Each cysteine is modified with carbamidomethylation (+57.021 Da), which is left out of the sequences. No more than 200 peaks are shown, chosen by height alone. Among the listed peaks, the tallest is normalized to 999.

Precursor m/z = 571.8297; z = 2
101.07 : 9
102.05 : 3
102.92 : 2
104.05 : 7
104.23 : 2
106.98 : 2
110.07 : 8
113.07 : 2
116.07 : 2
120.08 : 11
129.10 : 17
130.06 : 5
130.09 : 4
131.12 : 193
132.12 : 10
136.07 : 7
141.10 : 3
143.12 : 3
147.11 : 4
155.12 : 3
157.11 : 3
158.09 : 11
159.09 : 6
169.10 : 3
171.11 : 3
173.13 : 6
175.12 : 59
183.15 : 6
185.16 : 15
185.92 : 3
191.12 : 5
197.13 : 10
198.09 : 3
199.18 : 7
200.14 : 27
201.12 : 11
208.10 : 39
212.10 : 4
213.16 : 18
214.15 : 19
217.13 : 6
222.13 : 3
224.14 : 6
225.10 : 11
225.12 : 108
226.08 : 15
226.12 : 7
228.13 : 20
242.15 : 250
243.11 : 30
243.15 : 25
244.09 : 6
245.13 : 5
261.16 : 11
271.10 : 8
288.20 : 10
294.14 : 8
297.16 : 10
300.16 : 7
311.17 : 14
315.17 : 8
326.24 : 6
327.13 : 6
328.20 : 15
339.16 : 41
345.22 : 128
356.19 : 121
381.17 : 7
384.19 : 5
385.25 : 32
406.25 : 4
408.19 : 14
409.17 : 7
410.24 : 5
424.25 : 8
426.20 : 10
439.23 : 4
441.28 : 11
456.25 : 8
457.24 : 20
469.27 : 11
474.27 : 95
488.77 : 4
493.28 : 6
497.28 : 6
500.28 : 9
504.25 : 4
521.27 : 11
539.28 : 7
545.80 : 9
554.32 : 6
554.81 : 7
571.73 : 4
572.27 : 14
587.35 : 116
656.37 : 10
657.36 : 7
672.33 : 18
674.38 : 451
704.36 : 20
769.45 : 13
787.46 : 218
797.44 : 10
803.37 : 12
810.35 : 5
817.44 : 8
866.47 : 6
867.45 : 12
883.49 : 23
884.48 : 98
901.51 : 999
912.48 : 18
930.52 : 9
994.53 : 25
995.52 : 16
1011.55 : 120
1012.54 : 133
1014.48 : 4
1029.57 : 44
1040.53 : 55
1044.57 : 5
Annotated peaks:
101.07: Q immonium
102.05: E immonium
143.12: int(GL-CO)
157.11: y1-H2O+
158.09: y1-NH3+
171.11: int(GL)
173.13: int(LS-CO)
175.12: y1+
200.14: int(NL-CO)
201.12: int(LS)
214.15: a2+
224.14: b2-H2O+
225.12: b2-NH3+
226.12: b2-NH3+ isotope
228.13: int(NL)
242.15: b2+
243.11: int(QN)
243.15: b2+ isotope
288.20: y2+
297.16: int(NLS-H2O)
300.16: int(LEG)
315.17: int(NLS)
328.20: a3+
339.16: b3-NH3+
345.22: y3+
356.19: b3+
441.28: a4+
456.25: y4-H2O+
457.24: y4-NH3+
469.27: b4+
474.27: y4+
539.28: b5-NH3+
587.35: y5+
656.37: y6-H2O+
657.36: y6-NH3+
674.38: y6+
769.45: y7-H2O+
787.46: y7+
883.49: y8-H2O+
884.48: y8-NH3+
901.51: y8+
1011.55: y9-H2O+
1012.54: y9-NH3+
1029.57: y9+
Interpretation: LQNLSLEGLR, 99%
Elemental formula: C49H87N15O16
Calculated mass: 1141.6455 Da
Precursor error: -0.6 ppm
Share of listed intensity explained: 79%
Backbone bonds with an ion: 9 of 9
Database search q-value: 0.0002

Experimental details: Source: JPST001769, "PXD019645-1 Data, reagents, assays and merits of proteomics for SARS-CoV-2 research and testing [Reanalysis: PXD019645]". Enzyme: trypsin. MS instrument: Orbitrap Fusion Lumos.